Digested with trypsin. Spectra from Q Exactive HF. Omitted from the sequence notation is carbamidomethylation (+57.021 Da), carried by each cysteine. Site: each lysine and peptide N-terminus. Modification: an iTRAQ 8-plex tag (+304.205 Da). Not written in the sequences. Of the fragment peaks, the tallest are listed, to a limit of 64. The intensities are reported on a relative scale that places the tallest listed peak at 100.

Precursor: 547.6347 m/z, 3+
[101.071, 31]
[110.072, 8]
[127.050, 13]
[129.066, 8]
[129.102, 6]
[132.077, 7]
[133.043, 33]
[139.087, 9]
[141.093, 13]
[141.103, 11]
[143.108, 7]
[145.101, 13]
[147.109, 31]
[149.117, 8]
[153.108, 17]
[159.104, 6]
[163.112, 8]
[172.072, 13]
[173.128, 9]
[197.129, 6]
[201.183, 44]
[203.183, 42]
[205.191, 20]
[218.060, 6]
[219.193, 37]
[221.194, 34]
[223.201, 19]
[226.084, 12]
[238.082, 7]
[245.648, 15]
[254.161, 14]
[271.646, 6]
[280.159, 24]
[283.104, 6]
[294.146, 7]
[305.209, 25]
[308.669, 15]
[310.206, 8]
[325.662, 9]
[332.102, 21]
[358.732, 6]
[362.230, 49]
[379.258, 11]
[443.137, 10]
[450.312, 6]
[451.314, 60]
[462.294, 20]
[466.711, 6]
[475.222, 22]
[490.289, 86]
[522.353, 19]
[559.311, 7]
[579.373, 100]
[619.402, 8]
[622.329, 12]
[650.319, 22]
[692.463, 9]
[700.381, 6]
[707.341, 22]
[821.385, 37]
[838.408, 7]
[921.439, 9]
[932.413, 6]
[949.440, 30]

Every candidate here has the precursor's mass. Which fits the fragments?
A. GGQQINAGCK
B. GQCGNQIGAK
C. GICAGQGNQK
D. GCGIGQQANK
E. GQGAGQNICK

Pick B, GQCGNQIGAK.

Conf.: 99%
Peak identities:
579.37  y3
490.29  b2
451.31  y1
362.23  b1
821.39  b5
133.04  C(cam) immonium
101.07  Q immonium
949.44  b6
305.21  cleaved tag
650.32  b3
707.34  b4
332.10  internal CGN
462.29  a2
522.35  y2
622.33  a3
692.46  y4
932.41  b6-17